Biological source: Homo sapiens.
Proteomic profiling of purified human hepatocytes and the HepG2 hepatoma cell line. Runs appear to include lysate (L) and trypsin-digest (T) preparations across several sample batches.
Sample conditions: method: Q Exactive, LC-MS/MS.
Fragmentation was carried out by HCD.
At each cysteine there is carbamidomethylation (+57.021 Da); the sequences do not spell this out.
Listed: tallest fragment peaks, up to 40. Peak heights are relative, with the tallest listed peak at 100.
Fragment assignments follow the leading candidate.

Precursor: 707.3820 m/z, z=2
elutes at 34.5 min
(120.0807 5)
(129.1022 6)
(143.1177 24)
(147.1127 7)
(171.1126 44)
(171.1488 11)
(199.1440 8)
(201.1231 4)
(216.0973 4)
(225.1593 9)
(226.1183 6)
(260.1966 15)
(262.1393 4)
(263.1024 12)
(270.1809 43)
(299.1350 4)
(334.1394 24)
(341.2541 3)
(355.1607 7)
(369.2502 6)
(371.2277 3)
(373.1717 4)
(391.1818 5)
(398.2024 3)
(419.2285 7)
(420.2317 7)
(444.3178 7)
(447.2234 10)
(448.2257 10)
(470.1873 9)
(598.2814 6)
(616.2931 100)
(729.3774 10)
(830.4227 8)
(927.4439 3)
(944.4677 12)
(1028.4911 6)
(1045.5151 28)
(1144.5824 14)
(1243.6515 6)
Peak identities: 147.1127 y1 +K; 262.1393 y2 +D; 391.1818 y3 +E; 616.2931 y5 +PQ; 729.3774 y6 +I; 830.4227 y7 +T; 944.4677 y8 +N; 1045.5151 y9 +T; 1144.5824 y10 +V; 1243.6515 y11 +V; 171.1126 b2 +AV; 270.1809 b3 +V; 369.2502 b4 +V; 129.1022 y1-H2O; 373.1717 y3-H2O; 598.2814 y5-H2O; 927.4439 y8-NH3; 1028.4911 y9-NH3; 143.1177 a2; 341.2541 a4; 171.1488 int VV-CO; 199.1440 int VV; 201.1231 int VT; 216.0973 int TN; 226.1183 int PQ; 355.1607 int PQE; 470.1873 int PQED
Candidates, best first:
* AVVVTNTIPQEDK | 99%
Modifications: none; Formula: C61H104N16O22; Theoretical neutral mass: 1412.7511 Da; Neutral mass: 1412.749 Da